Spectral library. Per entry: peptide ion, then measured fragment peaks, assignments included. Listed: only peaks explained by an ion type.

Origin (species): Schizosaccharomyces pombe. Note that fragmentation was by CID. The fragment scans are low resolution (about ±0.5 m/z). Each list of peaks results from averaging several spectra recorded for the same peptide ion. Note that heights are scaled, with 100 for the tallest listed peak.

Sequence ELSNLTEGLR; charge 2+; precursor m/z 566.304
175.2 -> 13 <y1>
345.3 -> 31 <y3>
426.2 -> 9 <b4-H2O>
445.3 -> 10 <y8 2+>
474.3 -> 31 <y4>
529.3 -> 7 <a5>
539.3 -> 100 <b5-H2O>
557.5 -> 75 <parent-H2O 2+>
575.3 -> 64 <y5>
640.3 -> 16 <b6-H2O>
688.4 -> 17 <y6>
787.5 -> 6 <b7>
802.4 -> 10 <y7>
889.5 -> 24 <y8>
957.5 -> 8 <b9>
How sure: 99%